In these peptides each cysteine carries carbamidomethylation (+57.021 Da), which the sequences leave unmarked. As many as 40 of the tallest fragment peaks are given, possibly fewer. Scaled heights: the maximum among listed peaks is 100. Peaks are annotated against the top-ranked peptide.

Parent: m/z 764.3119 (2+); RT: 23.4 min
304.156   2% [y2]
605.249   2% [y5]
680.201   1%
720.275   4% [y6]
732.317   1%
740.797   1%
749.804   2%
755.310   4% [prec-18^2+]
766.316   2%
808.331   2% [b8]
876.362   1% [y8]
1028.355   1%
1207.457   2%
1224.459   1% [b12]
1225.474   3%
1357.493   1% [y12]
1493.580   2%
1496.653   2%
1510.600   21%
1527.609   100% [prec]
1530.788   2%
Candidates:
  AVLESVGVDADDER + an iron(III) ion in place of three protons (+52.911 Da) (site open) (toss-up)
Observed mass: 1526.609 Da

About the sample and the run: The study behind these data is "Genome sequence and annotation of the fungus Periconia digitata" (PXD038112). The sample under study is from Periconia digitata. Conditions of this sample: strain: Y3 (CNCM I-4278); material: mycelium. Proteins were digested with trypsin. Source instrument: timsTOF Pro.